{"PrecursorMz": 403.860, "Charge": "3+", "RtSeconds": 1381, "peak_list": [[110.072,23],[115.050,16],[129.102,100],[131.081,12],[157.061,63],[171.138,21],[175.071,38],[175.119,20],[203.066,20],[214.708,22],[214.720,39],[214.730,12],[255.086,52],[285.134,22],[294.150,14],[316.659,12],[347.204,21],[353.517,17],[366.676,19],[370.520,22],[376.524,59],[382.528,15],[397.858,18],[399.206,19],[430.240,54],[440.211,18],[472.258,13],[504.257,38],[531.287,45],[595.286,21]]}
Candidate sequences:
#1 SDKFHTM(ox)ATR [confident]
Modified residues: oxidation on M7; Calculated monoisotopic mass: 1208.5608 Da; Explained intensity: 42%; Bond coverage: 6 of 9; Organism: Mus musculus; Order taken from the database: S1-D2, T6-M7, A8-T9
Peak identities: 430.240 y4-CH4SO, 531.287 y5-CH4SO, 504.257 y8++, 175.071 a2, 110.072 Imm-H, 347.204 y3, 595.286 y5, 203.066 b2, 175.119 y1, 366.676 y6++, 397.858 prec-H2O+++, 440.211 y7++, 382.528 prec-CH4SO+++, 472.258 y8-CH4SO++

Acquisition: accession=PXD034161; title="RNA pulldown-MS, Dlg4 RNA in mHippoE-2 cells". Material from Mus musculus was analysed. Experimental condition: strain: mHippoE-2; material: hippocampal cell line lysate; extract: RNA pulldown, streptavidin-agarose, biotin elution. The sample was digested using trypsin. MS/MS acquired on Q Exactive HF.